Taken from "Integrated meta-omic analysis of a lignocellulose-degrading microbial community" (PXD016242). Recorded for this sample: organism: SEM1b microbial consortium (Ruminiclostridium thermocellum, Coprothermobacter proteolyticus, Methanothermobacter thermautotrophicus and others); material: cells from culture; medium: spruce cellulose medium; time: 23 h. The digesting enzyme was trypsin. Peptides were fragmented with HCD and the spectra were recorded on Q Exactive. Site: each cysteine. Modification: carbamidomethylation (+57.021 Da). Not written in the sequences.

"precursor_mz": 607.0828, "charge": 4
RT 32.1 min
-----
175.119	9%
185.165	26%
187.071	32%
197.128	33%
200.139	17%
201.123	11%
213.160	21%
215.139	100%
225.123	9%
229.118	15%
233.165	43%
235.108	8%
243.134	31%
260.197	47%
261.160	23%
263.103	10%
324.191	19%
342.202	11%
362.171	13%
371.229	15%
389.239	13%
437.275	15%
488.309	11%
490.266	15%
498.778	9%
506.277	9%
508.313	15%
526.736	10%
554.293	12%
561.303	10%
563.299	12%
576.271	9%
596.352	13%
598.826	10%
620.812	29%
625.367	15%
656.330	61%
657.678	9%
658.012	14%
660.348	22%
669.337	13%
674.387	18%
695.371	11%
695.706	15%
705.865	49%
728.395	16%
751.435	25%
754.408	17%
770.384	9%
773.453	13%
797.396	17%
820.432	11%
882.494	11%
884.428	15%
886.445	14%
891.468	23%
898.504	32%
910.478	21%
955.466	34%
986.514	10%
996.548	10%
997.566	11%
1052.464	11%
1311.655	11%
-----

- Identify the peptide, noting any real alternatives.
  * EIVLAKDFVVADENKEHVEIK | 0.99

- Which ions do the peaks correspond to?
  int(IV-CO) 185.165
int(AD) 187.071
int(AK) 200.139
int(VE-CO) 201.123
int(IV) 213.160
a2 215.139
b2-H2O 225.123
int(VE) 229.118
int(DF-CO) 235.108
b2 243.134
y2 260.197
int(DF) 263.103
b3-H2O 324.191
b3 342.202
int(DFV) 362.171
y3-H2O 371.229
y3 389.239
b4-H2O 437.275
y4 488.309
y8-NH3^2+ 490.266
y8^2+ 498.778
b5-H2O 508.313
y9-H2O^2+ 554.293
y9^2+ 563.299
y10^2+ 620.812
y5 625.367
y11^2+ 656.330
y17^3+ 657.678
y17^3+ M+1 658.012
y18^3+ 695.371
y18^3+ M+1 695.706
y12^2+ 705.865
y19^3+ 728.395
b7-H2O 751.435
y6 754.408
y15^2+ 886.445
b8-H2O 898.504
y8 996.548
b9-H2O 997.566
y11 1311.655

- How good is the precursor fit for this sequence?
  Taking 607.0798 as the calculated m/z, the error equals +5.0 ppm.